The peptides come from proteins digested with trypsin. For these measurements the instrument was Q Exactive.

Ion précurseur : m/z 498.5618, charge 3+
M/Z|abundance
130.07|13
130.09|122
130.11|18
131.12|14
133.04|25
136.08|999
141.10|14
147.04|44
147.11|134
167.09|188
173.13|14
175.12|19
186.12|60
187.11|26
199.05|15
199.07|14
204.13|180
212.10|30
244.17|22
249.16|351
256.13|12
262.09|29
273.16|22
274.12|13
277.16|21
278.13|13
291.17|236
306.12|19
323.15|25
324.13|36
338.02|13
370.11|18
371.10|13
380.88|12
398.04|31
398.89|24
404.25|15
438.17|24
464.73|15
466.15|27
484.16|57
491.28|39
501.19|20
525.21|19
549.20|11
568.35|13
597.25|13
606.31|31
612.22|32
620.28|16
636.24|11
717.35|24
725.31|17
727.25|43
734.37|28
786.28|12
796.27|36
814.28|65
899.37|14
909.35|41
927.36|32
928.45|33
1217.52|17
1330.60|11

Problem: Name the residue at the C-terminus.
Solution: Lysine, written K.

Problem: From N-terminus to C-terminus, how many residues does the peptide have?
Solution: 12 amino acid residues.

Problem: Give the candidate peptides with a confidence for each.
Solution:
- YIC(cam)EH(cam)QDSISGK, 90%

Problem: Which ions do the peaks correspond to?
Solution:
147.11,y1
204.13,y2
291.17,y3
404.25,y4
491.28,y5
606.31,y6
734.37,y7
928.45,y8
464.73,y8^2+
1217.52,y10
1330.60,y11
277.16,b2
130.09,y1-17
186.12,y2-18
187.11,y2-17
273.16,y3-18
717.35,y7-17
249.16,a2
274.12,int IC(cam)
306.12,int EH(cam)-18
323.15,int H(cam)Q
324.13,int EH(cam)
438.17,int H(cam)QD
466.15,int C(cam)EH(cam)-18
484.16,int C(cam)EH(cam)
525.21,int H(cam)QDS
597.25,int IC(cam)EH(cam)
612.22,int C(cam)EH(cam)Q
133.04,imm C(cam)
136.08,imm Y

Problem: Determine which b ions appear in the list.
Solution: b2.

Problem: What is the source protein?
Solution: Albumin (ALB, P35747), residues 286 to 297.

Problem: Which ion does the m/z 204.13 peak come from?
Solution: The ion y2 gives the peak at m/z 204.13; it corresponds to the last 2 residues (GK), charge 1+.